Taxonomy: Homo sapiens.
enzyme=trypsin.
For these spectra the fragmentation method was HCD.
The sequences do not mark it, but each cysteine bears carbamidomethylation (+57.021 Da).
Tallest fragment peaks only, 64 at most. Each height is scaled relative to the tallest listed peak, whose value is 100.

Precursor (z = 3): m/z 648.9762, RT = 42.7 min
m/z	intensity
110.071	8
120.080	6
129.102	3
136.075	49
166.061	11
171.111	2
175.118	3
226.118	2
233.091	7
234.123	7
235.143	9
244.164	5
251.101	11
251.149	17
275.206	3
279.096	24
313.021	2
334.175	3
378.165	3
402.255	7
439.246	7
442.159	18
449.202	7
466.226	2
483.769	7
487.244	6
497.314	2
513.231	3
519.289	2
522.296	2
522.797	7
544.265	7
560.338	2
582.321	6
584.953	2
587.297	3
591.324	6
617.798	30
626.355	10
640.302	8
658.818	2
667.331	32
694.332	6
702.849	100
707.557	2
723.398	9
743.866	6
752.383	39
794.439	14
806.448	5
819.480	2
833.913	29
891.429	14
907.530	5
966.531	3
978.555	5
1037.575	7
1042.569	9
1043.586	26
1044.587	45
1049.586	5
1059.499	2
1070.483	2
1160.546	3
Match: YDYVAVFNGGEVNDARR (prob. 0.99)
Modified residues: none
Calculated monoisotopic mass: 1943.9126 Da
Bonds covered: 10 of 16
Protein match: Procollagen C-endopeptidase enhancer 2 (PCOLCE2, Q9UKZ9)
Taxon: Homo sapiens
Residues whose order the peaks leave open: G9-D14, A15-R16
Fragment annotation: 702.85: y(13)++, 136.08: imm. Y, 752.38: y(14)++, 667.33: y(12)++, 617.80: y(11)++, 833.91: y(15)++, 279.10: b(2), 442.16: b(3), 891.43: y(16)++, 251.10: a(2), 402.26: y(3), 449.20: int. DYVA, 544.27: y(10)++, 120.08: imm. F, 743.87: y(14)-NH3++, 694.33: y(13)-NH3++, 487.24: y(9)++, 175.12: y(1), 378.17: int. DYV, 334.18: int. YVA, 1070.48: y(10)-NH3, 658.82: y(12)-NH3++, 171.11: int. VA